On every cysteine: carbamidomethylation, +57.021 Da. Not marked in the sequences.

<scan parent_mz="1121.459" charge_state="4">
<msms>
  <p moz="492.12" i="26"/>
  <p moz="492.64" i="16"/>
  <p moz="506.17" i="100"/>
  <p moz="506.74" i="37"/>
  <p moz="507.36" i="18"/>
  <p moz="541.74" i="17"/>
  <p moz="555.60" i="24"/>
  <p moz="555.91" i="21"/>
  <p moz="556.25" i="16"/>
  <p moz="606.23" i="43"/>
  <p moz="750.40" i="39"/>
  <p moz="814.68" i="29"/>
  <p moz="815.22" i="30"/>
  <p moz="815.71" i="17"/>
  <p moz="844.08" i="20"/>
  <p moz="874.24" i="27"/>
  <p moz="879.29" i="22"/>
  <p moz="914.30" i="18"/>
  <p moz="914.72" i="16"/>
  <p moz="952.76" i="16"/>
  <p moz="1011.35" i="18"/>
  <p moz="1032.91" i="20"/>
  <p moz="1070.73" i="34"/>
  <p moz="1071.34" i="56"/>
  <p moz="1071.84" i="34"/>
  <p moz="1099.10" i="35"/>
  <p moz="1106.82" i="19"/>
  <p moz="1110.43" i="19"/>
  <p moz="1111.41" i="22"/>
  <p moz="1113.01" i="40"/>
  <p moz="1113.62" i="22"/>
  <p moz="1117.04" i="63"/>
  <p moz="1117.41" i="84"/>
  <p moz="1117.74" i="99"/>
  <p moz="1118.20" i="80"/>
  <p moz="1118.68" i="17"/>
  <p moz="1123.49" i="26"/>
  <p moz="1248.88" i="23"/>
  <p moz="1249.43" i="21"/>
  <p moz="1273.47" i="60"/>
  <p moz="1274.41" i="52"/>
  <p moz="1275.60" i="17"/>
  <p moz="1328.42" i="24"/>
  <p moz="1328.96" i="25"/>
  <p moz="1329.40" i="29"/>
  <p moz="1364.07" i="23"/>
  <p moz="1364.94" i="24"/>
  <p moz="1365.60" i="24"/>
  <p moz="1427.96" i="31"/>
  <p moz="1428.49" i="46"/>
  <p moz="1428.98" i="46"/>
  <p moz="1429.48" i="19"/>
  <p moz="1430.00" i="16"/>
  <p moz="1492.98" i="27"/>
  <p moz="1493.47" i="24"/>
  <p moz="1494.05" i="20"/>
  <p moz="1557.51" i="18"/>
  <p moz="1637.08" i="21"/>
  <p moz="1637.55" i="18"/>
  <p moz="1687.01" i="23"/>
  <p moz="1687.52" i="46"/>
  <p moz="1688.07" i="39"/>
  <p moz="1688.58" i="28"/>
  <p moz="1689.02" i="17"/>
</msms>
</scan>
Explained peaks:
506.17	b9++
1117.41	y10
1117.04	precursor-H2O++++
1273.47	y12
1071.34	b20++
1274.41	y12 13C
1687.52	y30++
1428.49	y26++
606.23	b4 or b11++
750.40	b13++
815.22	b14++
1492.98	y27++
874.24	b8
1328.96	y23++
555.60	b10++
1248.88	y22++
1364.07	y24++
1637.08	y29++
1110.43	b10
1011.35	b9
914.30	b17++
Putative peptide: RCECGPGGHVTCQEGAACGPHEECRLEDGVQACHATGCGR
Estimated probability: 0.90
Next best: none
Modifications: only the fixed ones
Theoretical neutral mass: 4481.8042 Da
Bond coverage: 12 of 39
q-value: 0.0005

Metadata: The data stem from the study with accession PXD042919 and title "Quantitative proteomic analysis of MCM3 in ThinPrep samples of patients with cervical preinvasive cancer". The biological source of the sample is Homo sapiens. Recorded for this sample: material: cervical cytology cells (ThinPrep liquid-based sample); method: Orbitrap Fusion Lumos, DDA. The protease used was trypsin. The fragment scans are low resolution (about ±0.5 m/z).